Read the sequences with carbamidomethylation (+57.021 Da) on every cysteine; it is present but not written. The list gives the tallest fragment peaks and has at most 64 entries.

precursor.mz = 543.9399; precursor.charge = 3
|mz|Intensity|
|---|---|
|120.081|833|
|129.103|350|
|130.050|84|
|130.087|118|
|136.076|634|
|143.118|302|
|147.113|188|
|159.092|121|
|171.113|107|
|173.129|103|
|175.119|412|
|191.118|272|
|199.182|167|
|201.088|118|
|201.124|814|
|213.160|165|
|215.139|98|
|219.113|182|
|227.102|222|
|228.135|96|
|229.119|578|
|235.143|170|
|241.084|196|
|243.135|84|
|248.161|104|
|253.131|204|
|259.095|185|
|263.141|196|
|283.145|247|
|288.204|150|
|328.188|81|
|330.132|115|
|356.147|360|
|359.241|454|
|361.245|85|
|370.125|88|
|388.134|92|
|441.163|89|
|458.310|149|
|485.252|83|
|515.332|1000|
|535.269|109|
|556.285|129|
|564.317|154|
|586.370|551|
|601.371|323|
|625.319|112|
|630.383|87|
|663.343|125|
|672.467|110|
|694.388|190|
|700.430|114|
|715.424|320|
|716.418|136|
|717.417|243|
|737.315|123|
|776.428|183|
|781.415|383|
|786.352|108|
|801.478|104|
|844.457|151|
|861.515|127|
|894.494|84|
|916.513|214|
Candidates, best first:
1. DLVEEEAEEAGVALR (0.99)
Mods: none | Molecular formula: C68H112N18O28 | Calculated monoisotopic mass: 1628.7893 Da | Precursor error: +5.2 ppm | Matched intensity: 34% | Bond coverage: 9 of 14 | From protein: Interleukin-1 receptor-associated kinase 1 (IRAK1, P51617) | Taxon: Homo sapiens | Observed mass: 1628.798 Da
Fragment annotation: 175.12 = y1 | 201.12 = a2 | 228.14 = int AGV | 229.12 = b2 | 288.20 = y2 | 328.19 = b3 | 330.13 = int EEA | 359.24 = y3 | 370.13 = int EEE-H2O | 388.13 = int EEE | 458.31 = y4 | 515.33 = y5 | 586.37 = y6 | 786.35 = b7 | 844.46 = y8

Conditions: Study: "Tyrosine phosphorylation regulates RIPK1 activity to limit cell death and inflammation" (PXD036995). Organism: Homo sapiens. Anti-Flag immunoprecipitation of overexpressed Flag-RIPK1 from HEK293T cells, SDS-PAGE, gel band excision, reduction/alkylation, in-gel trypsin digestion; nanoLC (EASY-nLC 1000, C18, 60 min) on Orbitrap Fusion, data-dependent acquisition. Experimental condition: strain: HEK293T; material: cells; genotype: overexpression of Flag-tagged human RIPK1; treatment: anti-Flag pull-down of Flag-RIPK1; extract: anti-Flag immunoprecipitate, in-gel tryptic digest. Enzyme: trypsin. For these measurements the instrument was Orbitrap Fusion and fragmentation was done by HCD.